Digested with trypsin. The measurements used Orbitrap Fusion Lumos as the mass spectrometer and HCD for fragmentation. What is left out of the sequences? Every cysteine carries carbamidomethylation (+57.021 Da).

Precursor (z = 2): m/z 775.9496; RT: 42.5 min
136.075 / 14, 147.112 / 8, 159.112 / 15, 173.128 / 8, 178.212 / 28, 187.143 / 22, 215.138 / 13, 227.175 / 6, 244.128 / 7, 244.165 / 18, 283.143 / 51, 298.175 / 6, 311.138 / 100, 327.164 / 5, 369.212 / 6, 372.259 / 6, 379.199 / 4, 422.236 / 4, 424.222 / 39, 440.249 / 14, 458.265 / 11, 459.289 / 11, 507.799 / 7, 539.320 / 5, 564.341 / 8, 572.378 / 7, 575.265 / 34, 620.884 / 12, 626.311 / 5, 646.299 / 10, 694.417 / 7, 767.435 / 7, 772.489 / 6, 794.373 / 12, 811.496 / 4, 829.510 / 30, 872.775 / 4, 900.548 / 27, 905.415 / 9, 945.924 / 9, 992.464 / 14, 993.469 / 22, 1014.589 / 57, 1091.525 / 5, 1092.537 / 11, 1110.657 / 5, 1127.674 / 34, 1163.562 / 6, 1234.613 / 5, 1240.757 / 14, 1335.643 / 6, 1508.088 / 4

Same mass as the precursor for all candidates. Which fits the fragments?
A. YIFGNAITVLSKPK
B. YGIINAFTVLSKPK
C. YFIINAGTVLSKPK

Best fit: C
Totals of matched b and y ions: 10 for A, 7 for B and 17 for C.

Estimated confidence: very strong, 99%
Fragment matches: immonium Y at 136.075; y1+ at 147.112; internal II at 227.175; y2+ at 244.165; a2+ at 283.143; b2+ at 311.138; y3+ at 372.259; b3+ at 424.222; y4+ at 459.289; y10++ at 507.799; y11++ at 564.341; y5+ at 572.378; y12++ at 620.884; y13++ at 694.417; precursor-NH3++ at 767.435; y7+ at 772.489; y8-H2O+ at 811.496; y8+ at 829.510; y9+ at 900.548; y10+ at 1014.589; y11-NH3+ at 1110.657; y11+ at 1127.674; y12+ at 1240.757